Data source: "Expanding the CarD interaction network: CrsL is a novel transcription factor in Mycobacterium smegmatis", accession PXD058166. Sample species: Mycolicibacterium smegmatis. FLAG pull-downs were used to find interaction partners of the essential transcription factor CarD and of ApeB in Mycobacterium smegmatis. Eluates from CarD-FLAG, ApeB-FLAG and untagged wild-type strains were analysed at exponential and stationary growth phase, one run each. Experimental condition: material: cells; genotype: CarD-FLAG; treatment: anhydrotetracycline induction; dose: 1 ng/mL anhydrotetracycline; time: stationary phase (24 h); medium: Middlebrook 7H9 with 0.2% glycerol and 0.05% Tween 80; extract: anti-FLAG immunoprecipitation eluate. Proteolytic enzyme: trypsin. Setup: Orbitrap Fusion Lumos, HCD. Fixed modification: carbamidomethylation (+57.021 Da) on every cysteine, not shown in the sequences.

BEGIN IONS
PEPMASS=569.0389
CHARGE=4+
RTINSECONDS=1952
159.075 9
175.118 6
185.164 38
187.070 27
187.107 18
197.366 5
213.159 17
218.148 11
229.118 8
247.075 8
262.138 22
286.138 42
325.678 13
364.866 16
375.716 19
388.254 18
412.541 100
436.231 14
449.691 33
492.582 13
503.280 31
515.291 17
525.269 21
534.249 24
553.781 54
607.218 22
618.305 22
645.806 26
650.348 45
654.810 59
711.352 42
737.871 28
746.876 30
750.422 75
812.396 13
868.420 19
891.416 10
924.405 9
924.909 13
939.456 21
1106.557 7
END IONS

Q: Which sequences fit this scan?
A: SRASLEKNPHDVASMFDAVAK (prob. 99%)

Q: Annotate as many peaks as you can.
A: y2 at 218.148, internal-DVA at 286.138, y6²⁺ at 325.678, y4 at 388.254, b11³⁺ at 412.541, y5 at 503.280, b5 at 515.291, b11²⁺ at 618.305, y12²⁺ at 645.806, y6 at 650.348, b14-H2O²⁺ at 737.871, b14²⁺ at 746.876, b15²⁺ at 812.396, y8 at 868.420, y9 at 939.456

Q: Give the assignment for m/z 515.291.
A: Ion b5 is the peak at m/z 515.291: the first 5 residues (SRASL), charge 1+.

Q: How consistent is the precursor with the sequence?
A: -0.2 ppm, based on a calculated m/z of 569.0390.

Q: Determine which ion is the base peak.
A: That's b11³⁺ at m/z 412.541, in other words the first 11 residues (SRASLEKNPHD), charge 3+.